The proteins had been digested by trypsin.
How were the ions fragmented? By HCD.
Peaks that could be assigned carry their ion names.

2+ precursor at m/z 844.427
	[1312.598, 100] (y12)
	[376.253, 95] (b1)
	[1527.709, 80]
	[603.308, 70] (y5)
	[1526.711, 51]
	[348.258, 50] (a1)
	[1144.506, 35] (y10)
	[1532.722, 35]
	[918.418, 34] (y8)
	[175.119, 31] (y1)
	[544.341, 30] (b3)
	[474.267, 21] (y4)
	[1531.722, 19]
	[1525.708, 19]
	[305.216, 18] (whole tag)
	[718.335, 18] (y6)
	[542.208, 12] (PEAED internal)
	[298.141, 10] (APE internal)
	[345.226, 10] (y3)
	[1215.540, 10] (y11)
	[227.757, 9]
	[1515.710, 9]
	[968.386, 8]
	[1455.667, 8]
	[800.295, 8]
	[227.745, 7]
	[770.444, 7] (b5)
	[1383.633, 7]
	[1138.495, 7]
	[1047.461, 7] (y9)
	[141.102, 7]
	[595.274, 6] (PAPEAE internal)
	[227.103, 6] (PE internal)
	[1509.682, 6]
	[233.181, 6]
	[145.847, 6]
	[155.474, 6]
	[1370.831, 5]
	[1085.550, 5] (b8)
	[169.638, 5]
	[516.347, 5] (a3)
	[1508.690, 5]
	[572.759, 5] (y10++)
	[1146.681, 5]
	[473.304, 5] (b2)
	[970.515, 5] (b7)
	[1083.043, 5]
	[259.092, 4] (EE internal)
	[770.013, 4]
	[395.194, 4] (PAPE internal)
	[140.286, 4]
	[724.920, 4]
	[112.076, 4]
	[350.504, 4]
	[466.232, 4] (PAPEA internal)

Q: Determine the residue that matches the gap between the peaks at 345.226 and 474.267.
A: The residue matching the gap of 129.041 is glutamate (E), residue mass 129.043.

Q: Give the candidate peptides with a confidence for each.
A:
- [TMTpro]-APAPEAEDEEVAR: 99%